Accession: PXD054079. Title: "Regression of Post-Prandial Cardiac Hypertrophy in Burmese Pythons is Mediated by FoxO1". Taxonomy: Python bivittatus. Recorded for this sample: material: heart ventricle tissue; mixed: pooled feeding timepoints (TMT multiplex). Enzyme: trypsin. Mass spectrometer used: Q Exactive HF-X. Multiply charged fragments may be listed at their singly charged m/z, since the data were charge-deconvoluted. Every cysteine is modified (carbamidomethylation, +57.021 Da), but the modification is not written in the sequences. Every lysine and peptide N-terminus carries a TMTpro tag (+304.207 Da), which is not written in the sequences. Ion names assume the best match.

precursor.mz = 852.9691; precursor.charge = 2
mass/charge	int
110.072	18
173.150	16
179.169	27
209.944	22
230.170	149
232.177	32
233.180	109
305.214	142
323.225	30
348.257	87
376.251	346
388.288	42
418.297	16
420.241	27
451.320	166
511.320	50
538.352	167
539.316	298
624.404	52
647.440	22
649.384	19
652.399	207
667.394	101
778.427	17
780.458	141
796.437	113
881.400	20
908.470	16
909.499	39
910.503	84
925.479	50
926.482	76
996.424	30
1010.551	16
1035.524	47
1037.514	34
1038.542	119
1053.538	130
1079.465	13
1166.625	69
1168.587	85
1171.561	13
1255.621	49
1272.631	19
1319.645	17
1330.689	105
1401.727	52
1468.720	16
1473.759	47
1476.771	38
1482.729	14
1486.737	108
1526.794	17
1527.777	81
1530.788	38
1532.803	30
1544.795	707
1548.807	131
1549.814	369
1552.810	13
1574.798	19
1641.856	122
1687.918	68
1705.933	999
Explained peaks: y1 451.32 | y2 538.35 | y3 667.39 | y4 796.44 | y5 925.48 | y6 1053.54 | y7 1166.63 | b1 376.25 | b2 539.32 | b3 652.40 | b4 780.46 | b5 909.50 | b6 1038.54 | y3-H2O 649.38 | y4-H2O 778.43 | y6-H2O 1035.52 | a1 348.26 | a2 511.32 | a3 624.40 | a6 1010.55 | whole tag 305.21
Peptide candidates:
* AYIQEEESK (prob. 99%)
Mods: only the fixed ones
Elemental formula: C63[13C]14H123N13[15N]4O25
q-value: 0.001
Species: Python bivittatus
Neutral mass: 1703.924 Da
Stretches of unproven order: none